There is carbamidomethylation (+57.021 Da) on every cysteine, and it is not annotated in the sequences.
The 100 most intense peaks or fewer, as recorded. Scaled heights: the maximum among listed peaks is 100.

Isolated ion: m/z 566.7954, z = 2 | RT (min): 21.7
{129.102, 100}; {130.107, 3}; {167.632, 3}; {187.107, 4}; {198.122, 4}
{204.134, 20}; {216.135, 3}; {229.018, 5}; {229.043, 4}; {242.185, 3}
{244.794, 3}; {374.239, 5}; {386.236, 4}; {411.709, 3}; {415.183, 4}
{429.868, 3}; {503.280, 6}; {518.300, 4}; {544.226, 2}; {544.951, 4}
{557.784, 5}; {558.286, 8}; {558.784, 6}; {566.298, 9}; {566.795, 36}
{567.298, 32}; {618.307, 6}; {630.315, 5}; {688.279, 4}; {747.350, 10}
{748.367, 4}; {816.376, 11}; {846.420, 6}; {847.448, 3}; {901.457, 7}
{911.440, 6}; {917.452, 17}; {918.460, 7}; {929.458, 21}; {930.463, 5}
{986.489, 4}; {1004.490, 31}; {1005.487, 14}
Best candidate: KSAVEDEGLKG
Assignment confidence: very high, 99%
PTMs: none
Theoretical neutral mass: 1131.5772 Da
Error: -0.8 ppm
Matched intensity: 65%
Backbone bonds with an ion: 9 of 10
Marked peaks:
mz,ion
204.13,y2
374.24,y4
503.28,y5
618.31,y6
747.35,y7
846.42,y8
917.45,y9
1004.49,y10
216.14,b2
386.24,b4
630.32,b6
816.38,b8
929.46,b9
187.11,y2-NH3
986.49,y10-H2O
198.12,b2-H2O
911.44,b9-H2O
901.46,a9
557.78,parent-H2O(2+)
558.29,parent-NH3(2+)
566.80,parent(2+)
242.19,int(LK)
415.18,int(AVED)
558.78,parent-NH3(2+) isotope
567.30,parent(2+) isotope
918.46,y9 isotope
930.46,b9 isotope
1005.49,y10 isotope

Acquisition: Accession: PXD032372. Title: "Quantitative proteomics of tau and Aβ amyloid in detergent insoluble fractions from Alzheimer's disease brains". The biological source of the sample is Homo sapiens. Experimental condition: material: frontal cortex; clinical group: Alzheimer's disease. Peptides were produced with Lys-N as the protease. Run on Orbitrap Eclipse, fragmented with HCD.